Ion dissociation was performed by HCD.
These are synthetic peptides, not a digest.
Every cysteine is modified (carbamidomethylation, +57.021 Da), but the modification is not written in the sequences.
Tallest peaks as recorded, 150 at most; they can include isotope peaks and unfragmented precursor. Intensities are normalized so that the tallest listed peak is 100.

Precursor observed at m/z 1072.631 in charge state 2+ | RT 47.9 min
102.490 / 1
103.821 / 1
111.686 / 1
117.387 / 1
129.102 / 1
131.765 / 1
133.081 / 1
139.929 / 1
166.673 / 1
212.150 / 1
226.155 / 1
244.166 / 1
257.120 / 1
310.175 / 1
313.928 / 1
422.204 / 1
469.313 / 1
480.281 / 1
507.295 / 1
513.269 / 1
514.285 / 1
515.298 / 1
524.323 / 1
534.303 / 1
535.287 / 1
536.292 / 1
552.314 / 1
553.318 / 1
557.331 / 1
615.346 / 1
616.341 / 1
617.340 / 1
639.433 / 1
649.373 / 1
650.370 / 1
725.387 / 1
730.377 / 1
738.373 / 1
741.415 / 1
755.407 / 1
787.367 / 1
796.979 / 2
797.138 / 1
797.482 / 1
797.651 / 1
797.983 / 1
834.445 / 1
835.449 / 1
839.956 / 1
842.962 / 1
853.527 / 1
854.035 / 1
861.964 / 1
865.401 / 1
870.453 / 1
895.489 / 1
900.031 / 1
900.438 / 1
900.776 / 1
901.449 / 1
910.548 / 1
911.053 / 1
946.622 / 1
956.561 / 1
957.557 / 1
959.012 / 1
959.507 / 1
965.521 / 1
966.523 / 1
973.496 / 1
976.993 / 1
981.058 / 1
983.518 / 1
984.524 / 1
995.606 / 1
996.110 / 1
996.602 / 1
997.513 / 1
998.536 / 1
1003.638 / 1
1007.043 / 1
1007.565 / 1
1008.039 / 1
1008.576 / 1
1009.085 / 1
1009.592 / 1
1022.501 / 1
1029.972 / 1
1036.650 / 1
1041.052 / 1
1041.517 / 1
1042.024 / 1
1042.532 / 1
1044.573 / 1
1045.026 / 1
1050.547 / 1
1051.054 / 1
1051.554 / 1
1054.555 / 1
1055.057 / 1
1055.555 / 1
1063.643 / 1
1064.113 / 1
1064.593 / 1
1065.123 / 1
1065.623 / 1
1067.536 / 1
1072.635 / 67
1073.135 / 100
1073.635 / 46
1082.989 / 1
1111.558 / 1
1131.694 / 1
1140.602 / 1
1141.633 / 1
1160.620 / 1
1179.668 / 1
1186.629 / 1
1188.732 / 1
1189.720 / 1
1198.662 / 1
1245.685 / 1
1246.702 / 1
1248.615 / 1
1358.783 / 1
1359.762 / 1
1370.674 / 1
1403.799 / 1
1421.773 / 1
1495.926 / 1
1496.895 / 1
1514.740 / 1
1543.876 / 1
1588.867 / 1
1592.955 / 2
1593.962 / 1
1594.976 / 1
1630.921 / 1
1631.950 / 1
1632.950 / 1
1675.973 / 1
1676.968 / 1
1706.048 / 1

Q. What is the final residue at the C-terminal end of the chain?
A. Lysine, symbol K.

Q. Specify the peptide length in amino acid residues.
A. 23 residues long.

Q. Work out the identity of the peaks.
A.
1073.135: prec^2 13C
1072.635: prec^2
1073.635: prec^2 13C2
796.979: y17^2
1592.955: y17
797.482: y17^2 13C
1593.962: y17 13C
552.314: b6
1064.113: prec-NH3^2
535.287: b6-NH3
1063.643: prec-H2O^2
1495.926: y16
996.110: y21^2 13C
553.318: b6 13C
469.313: y4
797.983: y17^2 13C2
649.373: b7
995.606: y21^2
536.292: b6-NH3 13C
226.155: y2-H2O
1188.732: y13
1675.973: b19
1676.968: b19 13C
910.548: y19^2
524.323: a6
853.527: y18^2
911.053: y19^2 13C
1594.976: y17 13C2
854.035: y18^2 13C
956.561: b10
534.303: b6-H2O
1003.638: y10
422.204: b5-NH3
1141.633: b13
946.622: y9
1131.694: y12
1706.048: y18
639.433: y6
957.557: b10 13C
244.166: y2
1198.662: b14
129.102: y1-H2O

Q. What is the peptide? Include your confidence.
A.
  GPGLNLPPPIGGAGPPLGLPKPK (99%)

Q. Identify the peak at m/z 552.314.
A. m/z 552.314 corresponds to b6, i.e. the first 6 residues (GPGLNL), charge 1+.